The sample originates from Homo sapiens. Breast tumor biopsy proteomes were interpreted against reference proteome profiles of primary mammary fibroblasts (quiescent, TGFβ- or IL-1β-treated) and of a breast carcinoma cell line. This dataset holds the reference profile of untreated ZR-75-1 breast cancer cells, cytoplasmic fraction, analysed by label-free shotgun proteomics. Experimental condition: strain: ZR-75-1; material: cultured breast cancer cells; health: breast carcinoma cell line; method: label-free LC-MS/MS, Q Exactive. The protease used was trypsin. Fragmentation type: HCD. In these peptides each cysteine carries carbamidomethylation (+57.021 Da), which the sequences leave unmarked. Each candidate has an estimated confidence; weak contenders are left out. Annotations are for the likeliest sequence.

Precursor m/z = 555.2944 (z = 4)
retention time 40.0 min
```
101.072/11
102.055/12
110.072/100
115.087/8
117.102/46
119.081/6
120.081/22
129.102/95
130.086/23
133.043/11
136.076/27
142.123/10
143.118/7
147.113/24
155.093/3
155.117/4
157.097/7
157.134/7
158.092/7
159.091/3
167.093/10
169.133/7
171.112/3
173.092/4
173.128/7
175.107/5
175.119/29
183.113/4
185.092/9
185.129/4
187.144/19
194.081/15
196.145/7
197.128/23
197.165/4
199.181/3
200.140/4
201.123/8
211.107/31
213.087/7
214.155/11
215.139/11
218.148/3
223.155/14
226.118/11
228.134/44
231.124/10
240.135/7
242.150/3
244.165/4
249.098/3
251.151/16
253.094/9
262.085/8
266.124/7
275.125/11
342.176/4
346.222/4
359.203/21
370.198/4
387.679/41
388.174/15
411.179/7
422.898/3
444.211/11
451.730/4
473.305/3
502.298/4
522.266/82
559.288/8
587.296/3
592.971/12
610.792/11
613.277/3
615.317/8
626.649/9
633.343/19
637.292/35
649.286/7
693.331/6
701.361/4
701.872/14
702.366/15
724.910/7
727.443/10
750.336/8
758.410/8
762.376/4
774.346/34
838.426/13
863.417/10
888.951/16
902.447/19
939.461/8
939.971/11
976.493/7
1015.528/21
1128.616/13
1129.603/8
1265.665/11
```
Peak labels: {"175.119": "y1", "359.203": "y3", "522.266": "y4", "637.292": "y5", "774.346": "y6", "387.679": "y6^2+", "902.447": "y7", "451.730": "y7^2+", "1015.528": "y8", "1128.616": "y9", "1265.665": "y10", "633.343": "y10^2+", "701.872": "y11^2+", "758.410": "y12^2+", "838.426": "y13^2+", "559.288": "y13^3+", "888.951": "y14^2+", "592.971": "y14^3+", "939.461": "y15^2+", "626.649": "y15^3+", "228.134": "b2", "158.092": "y1-17", "342.176": "y3-17", "211.107": "b2-17", "200.140": "a2", "157.097": "internal PS-28", "185.092": "internal PS", "187.144": "internal LT-28", "197.128": "internal LT-18", "214.155": "internal QL-28", "215.139": "internal LT", "223.155": "internal IH-28", "242.150": "internal QL", "251.151": "internal IH", "253.094": "internal HD", "262.085": "internal TC", "275.125": "internal HH", "411.179": "internal CIH", "101.072": "immonium Q", "110.072": "immonium H", "133.043": "immonium C(cam)", "136.076": "immonium Y"}
Interpretation: VQLTTCIHHIIKHDYPSR (near certain)
Modified residues: only the fixed ones
Molecular formula: C98H156N30O27S
Organism: Homo sapiens
Stretches of unproven order: V1-Q2, P16-S17